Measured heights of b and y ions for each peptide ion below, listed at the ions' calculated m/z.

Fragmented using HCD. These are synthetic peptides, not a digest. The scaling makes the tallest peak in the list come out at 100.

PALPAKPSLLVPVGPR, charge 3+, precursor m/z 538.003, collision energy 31
| 169.10 | 50.0 | <b2>,
| 175.12 | 1.0 | <y1>,
| 263.16 | 25.0 | <y5++>,
| 282.18 | 24.0 | <b3>,
| 312.70 | 2.0 | <y6++>,
| 329.19 | 9.0 | <y3>,
| 379.23 | 2.0 | <b4>,
| 428.26 | 8.0 | <y4>,
| 438.27 | 4.0 | <b9++>,
| 450.27 | 3.0 | <b5>,
| 494.81 | 5.0 | <b10++>,
| 517.82 | 3.0 | <y10++>,
| 525.31 | 100.0 | <y5>,
| 578.37 | 4.0 | <b6>,
| 581.87 | 7.0 | <y11++>,
| 624.38 | 15.0 | <y6>,
| 665.91 | 18.0 | <y13++>,
| 722.46 | 8.0 | <y14++>,
| 737.47 | 10.0 | <y7>,
| 757.97 | 3.0 | <y15++>,
| 850.55 | 3.0 | <y8>,
| 875.53 | 6.0 | <b9>,
| 937.58 | 4.0 | <y9>,
| 988.62 | 12.0 | <b10>,
| 1034.64 | 39.0 | <y10>,
| 1087.69 | 3.0 | <b11>

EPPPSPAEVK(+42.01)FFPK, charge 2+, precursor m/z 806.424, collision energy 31
| 147.11 | 4.0 | <y1>,
| 227.10 | 10.0 | <b2>,
| 244.17 | 33.0 | <y2>,
| 324.16 | 4.0 | <b3>,
| 391.23 | 9.0 | <y3>,
| 538.30 | 6.0 | <y4>,
| 552.81 | 14.0 | <y9++>,
| 596.32 | 3.0 | <y10++>,
| 644.85 | 8.0 | <y11++>,
| 693.38 | 100.0 | <y12++>,
| 708.41 | 8.0 | <y5>,
| 741.90 | 10.0 | <y13++>,
| 807.48 | 7.0 | <y6>,
| 936.52 | 7.0 | <y7>,
| 1007.56 | 4.0 | <y8>,
| 1104.61 | 36.0 | <y9>,
| 1191.64 | 10.0 | <y10>,
| 1288.69 | 23.0 | <y11>,
| 1385.75 | 30.0 | <y12>

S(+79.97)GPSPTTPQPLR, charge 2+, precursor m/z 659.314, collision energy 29
| 175.12 | 6.0 | <y1>,
| 322.08 | 2.0 | <b3>,
| 385.26 | 19.0 | <y3>,
| 409.11 | 7.0 | <b4>,
| 455.26 | 25.0 | <y8++>,
| 498.78 | 1.0 | <y9++>,
| 547.30 | 12.0 | <y10++>,
| 575.81 | 3.0 | <y11++>,
| 711.41 | 20.0 | <y6>,
| 812.46 | 10.0 | <y7>,
| 909.52 | 100.0 | <y8>,
| 996.55 | 96.0 | <y9>,
| 1093.60 | 2.0 | <y10>

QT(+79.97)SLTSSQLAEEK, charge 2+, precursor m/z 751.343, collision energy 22
| 147.11 | 10.0 | <y1>,
| 276.16 | 27.0 | <y2>,
| 310.08 | 14.0 | <b2>,
| 397.11 | 4.0 | <b3>,
| 405.20 | 36.0 | <y3>,
| 476.24 | 43.0 | <y4>,
| 510.20 | 19.0 | <b4>,
| 553.29 | 4.0 | <y10++>,
| 589.32 | 24.0 | <y5>,
| 596.81 | 2.0 | <y11++>,
| 611.24 | 7.0 | <b5>,
| 698.28 | 3.0 | <b6>,
| 717.38 | 19.0 | <y6>,
| 804.41 | 49.0 | <y7>,
| 891.44 | 91.0 | <y8>,
| 913.37 | 2.0 | <b8>,
| 992.49 | 100.0 | <y9>,
| 1026.45 | 6.0 | <b9>,
| 1097.49 | 5.0 | <b10>,
| 1105.57 | 17.0 | <y10>,
| 1192.61 | 21.0 | <y11>,
| 1226.53 | 6.0 | <b11>,
| 1355.57 | 4.0 | <b12>

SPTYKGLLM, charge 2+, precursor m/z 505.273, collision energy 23
| 150.06 | 82.6 | <y1>,
| 185.09 | 30.4 | <b2>,
| 263.14 | 30.4 | <y2>,
| 286.14 | 4.3 | <b3>,
| 413.23 | 13.0 | <y7++>,
| 430.75 | 30.4 | <b8++>,
| 461.76 | 60.9 | <y8++>,
| 561.34 | 13.0 | <y5>,
| 724.41 | 21.7 | <y6>,
| 747.40 | 47.8 | <b7>,
| 825.45 | 60.9 | <y7>,
| 860.49 | 100.0 | <b8>

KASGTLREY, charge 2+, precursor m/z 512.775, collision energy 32
| 182.08 | 6.0 | <y1>,
| 200.14 | 10.0 | <b2>,
| 287.17 | 2.0 | <b3>,
| 422.24 | 4.0 | <b8++>,
| 467.22 | 2.0 | <y3>,
| 580.31 | 5.0 | <y4>,
| 681.36 | 5.0 | <y5>,
| 738.38 | 17.0 | <y6>,
| 825.41 | 100.0 | <y7>,
| 896.45 | 97.0 | <y8>

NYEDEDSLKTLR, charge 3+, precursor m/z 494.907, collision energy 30
| 175.12 | 15.0 | <y1>,
| 259.18 | 2.0 | <y4++>,
| 278.11 | 7.0 | <b2>,
| 288.20 | 4.0 | <y2>,
| 315.72 | 4.0 | <y5++>,
| 359.23 | 16.0 | <y6++>,
| 389.25 | 28.0 | <y3>,
| 407.16 | 2.0 | <b3>,
| 416.75 | 17.0 | <y7++>,
| 481.27 | 29.0 | <y8++>,
| 517.35 | 25.0 | <y4>,
| 538.78 | 100.0 | <y9++>,
| 603.30 | 71.0 | <y10++>,
| 630.43 | 9.0 | <y5>,
| 684.84 | 13.0 | <y11++>,
| 717.46 | 14.0 | <y6>,
| 832.49 | 14.0 | <y7>,
| 961.53 | 5.0 | <y8>,
| 1076.56 | 5.0 | <y9>

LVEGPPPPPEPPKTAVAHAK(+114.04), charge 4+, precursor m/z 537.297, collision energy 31
| 131.08 | 2.0 | <y1++>,
| 213.16 | 26.0 | <b2>,
| 261.16 | 11.0 | <y1>,
| 332.19 | 16.0 | <y2>,
| 342.20 | 3.0 | <b3>,
| 399.22 | 22.0 | <b4>,
| 469.25 | 7.0 | <y3>,
| 470.27 | 3.0 | <y8++>,
| 496.28 | 33.0 | <b5>,
| 518.62 | 12.0 | <y14+++>,
| 540.29 | 4.0 | <y4>,
| 550.97 | 12.0 | <y15+++>,
| 567.32 | 73.0 | <y10++>,
| 583.32 | 18.0 | <y16+++>,
| 593.33 | 22.0 | <b6>,
| 639.36 | 6.0 | <y5>,
| 680.37 | 25.0 | <y12++>,
| 690.38 | 5.0 | <b7>,
| 710.39 | 4.0 | <y6>,
| 728.90 | 100.0 | <y13++>,
| 777.43 | 51.0 | <y14++>,
| 811.44 | 11.0 | <y7>,
| 825.95 | 35.0 | <y15++>,
| 1036.59 | 6.0 | <y9>,
| 1133.64 | 12.0 | <y10>

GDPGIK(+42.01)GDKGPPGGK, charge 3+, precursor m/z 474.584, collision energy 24
| 173.06 | 13.9 | <b2>,
| 491.77 | 5.6 | <y10++>,
| 512.28 | 2.8 | <y6>,
| 548.31 | 2.8 | <y11++>,
| 576.82 | 19.4 | <y12++>,
| 610.32 | 2.8 | <b6>,
| 625.35 | 100.0 | <y13++>

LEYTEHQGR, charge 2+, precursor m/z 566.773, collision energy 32
| 175.12 | 4.0 | <y1>,
| 232.14 | 14.0 | <y2>,
| 243.13 | 70.0 | <b2>,
| 249.13 | 6.0 | <y4++>,
| 313.65 | 4.0 | <y5++>,
| 360.20 | 22.0 | <y3>,
| 364.18 | 21.0 | <y6++>,
| 406.20 | 6.0 | <b3>,
| 445.71 | 88.0 | <y7++>,
| 497.26 | 50.0 | <y4>,
| 507.24 | 3.0 | <b4>,
| 510.23 | 32.0 | <y8++>,
| 626.30 | 40.0 | <y5>,
| 636.29 | 1.0 | <b5>,
| 727.35 | 70.0 | <y6>,
| 773.35 | 3.0 | <b6>,
| 890.41 | 100.0 | <y7>,
| 901.41 | 2.0 | <b7>,
| 1019.45 | 19.0 | <y8>

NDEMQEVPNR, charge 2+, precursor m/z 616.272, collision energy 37
| 175.12 | 23.0 | <y1>,
| 230.08 | 54.0 | <b2>,
| 289.16 | 4.0 | <y2>,
| 359.12 | 49.0 | <b3>,
| 386.21 | 100.0 | <y3>,
| 485.28 | 50.0 | <y4>,
| 490.16 | 5.0 | <b4>,
| 614.33 | 42.0 | <y5>,
| 742.38 | 47.0 | <y6>,
| 873.42 | 42.0 | <y7>,
| 1002.47 | 19.0 | <y8>,
| 1117.49 | 5.0 | <y9>

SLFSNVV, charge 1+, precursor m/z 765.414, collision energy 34
| 201.12 | 100.0 | <b2>,
| 217.15 | 20.0 | <y2>,
| 348.19 | 59.0 | <b3>,
| 435.22 | 15.0 | <b4>,
| 549.27 | 28.0 | <b5>,
| 648.34 | 59.0 | <b6>

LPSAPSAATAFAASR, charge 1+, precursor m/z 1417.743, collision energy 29
| 175.12 | 15.0 | <y1>,
| 404.23 | 10.0 | <y4>,
| 551.29 | 8.0 | <y5>,
| 553.30 | 5.0 | <b6>,
| 622.33 | 10.0 | <y6>,
| 695.37 | 10.0 | <b8>,
| 794.42 | 6.0 | <y8>,
| 865.45 | 5.0 | <y9>,
| 867.46 | 9.0 | <b10>,
| 1014.53 | 15.0 | <b11>,
| 1049.54 | 24.0 | <y11>,
| 1085.56 | 11.0 | <b12>,
| 1120.57 | 15.0 | <y12>,
| 1156.60 | 12.0 | <b13>,
| 1207.61 | 100.0 | <y13>,
| 1243.63 | 10.0 | <b14>,
| 1304.66 | 5.0 | <y14>

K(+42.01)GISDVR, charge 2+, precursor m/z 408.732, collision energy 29
| 175.12 | 12.0 | <y1>,
| 228.13 | 35.0 | <b2>,
| 274.19 | 41.0 | <y2>,
| 341.22 | 17.0 | <b3>,
| 389.21 | 8.0 | <y3>,
| 428.25 | 2.0 | <b4>,
| 476.25 | 51.0 | <y4>,
| 543.28 | 3.0 | <b5>,
| 589.33 | 40.0 | <y5>,
| 646.35 | 100.0 | <y6>